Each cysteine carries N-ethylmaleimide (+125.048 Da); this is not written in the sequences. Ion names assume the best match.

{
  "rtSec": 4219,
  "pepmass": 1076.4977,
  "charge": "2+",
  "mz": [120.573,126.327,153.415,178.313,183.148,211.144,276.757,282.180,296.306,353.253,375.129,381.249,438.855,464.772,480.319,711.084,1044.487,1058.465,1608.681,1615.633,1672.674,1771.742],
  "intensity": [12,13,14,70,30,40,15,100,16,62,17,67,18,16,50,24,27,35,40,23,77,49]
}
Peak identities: 1615.633 = y14 | 1672.674 = y15 +G | 1771.742 = y16 +V | 211.144 = b2 +PL | 282.180 = b3 +A | 381.249 = b4 +V | 480.319 = b5 +V | 1608.681 = y15-CH4SO | 183.148 = a2 | 353.253 = a4
Peptide call: PLAVVGGGDSACEEAM(+15.99)YLTK (confidence 90%)
Modified residues: oxidation on M16
Chemical formula: C92H146N22O33S2
Mass error: -2.6 ppm
Share of listed intensity explained: 66%
Observed mass: 2150.981 Da
Residues the ladder does not order: P1-L2, G7-K20

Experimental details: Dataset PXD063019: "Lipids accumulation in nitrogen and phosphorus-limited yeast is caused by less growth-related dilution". The study's record names Yarrowia lipolytica and Rhodotorula toruloides. Conditions of this sample: strain: IFO0880; material: cells; method: label-free data-dependent acquisition, Orbitrap Fusion Lumos. Peptides were produced with trypsin as the protease. MS2 fragmentation method: HCD.